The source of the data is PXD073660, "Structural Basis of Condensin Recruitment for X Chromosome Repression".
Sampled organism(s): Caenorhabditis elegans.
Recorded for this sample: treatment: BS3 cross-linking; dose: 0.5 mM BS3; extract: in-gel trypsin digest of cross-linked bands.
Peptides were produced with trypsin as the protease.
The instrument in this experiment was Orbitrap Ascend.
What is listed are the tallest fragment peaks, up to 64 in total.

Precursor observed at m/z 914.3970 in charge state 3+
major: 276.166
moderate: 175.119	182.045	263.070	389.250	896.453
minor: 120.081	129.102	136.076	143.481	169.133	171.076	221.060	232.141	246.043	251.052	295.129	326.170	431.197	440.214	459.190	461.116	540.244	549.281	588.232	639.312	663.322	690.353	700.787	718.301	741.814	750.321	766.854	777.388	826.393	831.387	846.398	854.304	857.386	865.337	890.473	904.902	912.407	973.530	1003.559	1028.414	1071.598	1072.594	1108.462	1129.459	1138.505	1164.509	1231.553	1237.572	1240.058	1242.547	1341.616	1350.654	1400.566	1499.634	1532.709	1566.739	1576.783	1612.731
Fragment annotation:
y1 +R 175.119
y2 +T 276.166
y3 +I 389.250
y4 +C[Trioxidation] 540.244
y5 +V 639.312
y8 +DNC[Carbamidomethyl] 1028.414
y9 +T 1129.459
y10 +L 1242.547
y11 +V 1341.616
y20++ 1240.058
b2 +DM[Oxidation] 263.070
b4 +PV 459.190
b5 +E 588.232
b7 +NY 865.337
b9 +DK 1108.462
b11 +YE 1400.566
b11++ 700.787
b12 +V 1499.634
b12++ 750.321
b13 +L 1612.731
b14++ +T 857.386
y20-NH3++ 1231.553
b12-NH3++ 741.814
a4 431.197
int(PVE) 326.170
int(PVEN) 440.214
int(PVENYD) 718.301
immonium Y 136.076
Proposed sequence: DM[Oxidation]PVENYDKYEVLTDNC[Carbamidomethyl]VC[Trioxidation]ITR 90%
Modifications: oxidation on M2, carbamidomethylation on C17 and trioxidation on C19
Calculated mass: 2740.1666 Da
Mass error: +0.9 ppm
From protein: Chromosome condensation protein dpy-27 (dpy-27, P48996)
Location: 175-196